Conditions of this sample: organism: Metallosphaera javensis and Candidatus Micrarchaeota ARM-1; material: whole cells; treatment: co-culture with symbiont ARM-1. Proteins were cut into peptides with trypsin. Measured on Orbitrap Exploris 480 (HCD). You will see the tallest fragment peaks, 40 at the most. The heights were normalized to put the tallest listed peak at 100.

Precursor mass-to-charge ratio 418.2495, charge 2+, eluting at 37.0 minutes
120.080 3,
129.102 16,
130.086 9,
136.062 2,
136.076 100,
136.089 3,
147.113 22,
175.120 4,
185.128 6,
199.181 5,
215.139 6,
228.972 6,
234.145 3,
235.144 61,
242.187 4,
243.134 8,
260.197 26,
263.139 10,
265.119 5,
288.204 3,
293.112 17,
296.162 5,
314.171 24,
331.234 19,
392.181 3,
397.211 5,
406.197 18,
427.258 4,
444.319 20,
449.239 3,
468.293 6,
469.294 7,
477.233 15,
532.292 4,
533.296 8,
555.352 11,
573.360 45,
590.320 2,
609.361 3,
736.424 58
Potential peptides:
* VYELALK, near certain
Molecular formula: C40H66N8O11
Calculated mass: 834.4851 Da
Precursor mass error: -0.8 ppm
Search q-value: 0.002
Precursor neutral mass: 834.484 Da
Residues the ladder does not order: none
Interpreted peaks: 129.10 y1-H2O; 130.09 y1-NH3; 136.08 Imm-Y; 147.11 y1; 185.13 int. LA; 215.14 int. EL-CO; 235.14 a2; 242.19 y2-H2O; 243.13 int. EL; 260.20 y2; 263.14 b2; 265.12 int. YE-CO; 293.11 int. YE; 296.16 int. ELA-H2O; 314.17 int. ELA; 331.23 y3; 392.18 b3; 406.20 int. YEL; 427.26 int. ELAL; 444.32 y4; 477.23 int. YELA; 555.35 y5-H2O; 573.36 y5; 736.42 y6